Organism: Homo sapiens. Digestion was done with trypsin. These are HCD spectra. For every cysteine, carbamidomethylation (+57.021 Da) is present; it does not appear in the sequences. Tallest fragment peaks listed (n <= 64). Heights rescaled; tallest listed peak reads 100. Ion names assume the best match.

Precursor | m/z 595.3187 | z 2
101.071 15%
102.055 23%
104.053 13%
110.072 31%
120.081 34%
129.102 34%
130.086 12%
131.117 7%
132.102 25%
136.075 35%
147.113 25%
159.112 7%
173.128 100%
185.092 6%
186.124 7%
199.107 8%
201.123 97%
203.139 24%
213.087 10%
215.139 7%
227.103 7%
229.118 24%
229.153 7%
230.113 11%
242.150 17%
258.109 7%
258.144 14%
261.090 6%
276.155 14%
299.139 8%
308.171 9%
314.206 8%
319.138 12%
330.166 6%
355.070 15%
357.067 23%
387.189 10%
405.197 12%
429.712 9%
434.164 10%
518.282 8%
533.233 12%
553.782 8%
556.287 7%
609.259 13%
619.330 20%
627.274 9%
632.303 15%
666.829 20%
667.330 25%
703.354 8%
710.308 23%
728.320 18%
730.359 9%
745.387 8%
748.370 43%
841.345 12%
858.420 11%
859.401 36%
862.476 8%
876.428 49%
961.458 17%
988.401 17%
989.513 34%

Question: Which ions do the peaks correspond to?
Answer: immonium Q at 101.07 | immonium E at 102.06 | y1-18 at 129.10 | y1-17 at 130.09 | y1 at 147.11 | a2 at 173.13 | b2 at 201.12 | internal TI at 215.14 | internal QE-28 at 230.11 | internal IQ at 242.15 | internal QE at 258.11 | y2-18 at 258.14 | y2 at 276.16 | b3 at 314.21 | y3-18 at 387.19 | y3 at 405.20 | y7-18^2 at 429.71 | y4 at 518.28 | y5 at 619.33 | y6-18 at 730.36 | y6 at 748.37 | y7-18 at 858.42 | y7-17 at 859.40 | y7 at 876.43 | y8 at 989.51

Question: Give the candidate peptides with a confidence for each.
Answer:
- SLIQETIEEK | 99%

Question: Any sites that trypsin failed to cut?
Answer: No missed cleavages.

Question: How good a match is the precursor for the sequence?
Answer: From the calculated m/z, 595.3192, an error of -0.8 ppm follows.

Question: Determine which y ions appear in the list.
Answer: y1, y2, y3, y4, y5, y6, y7 and y8.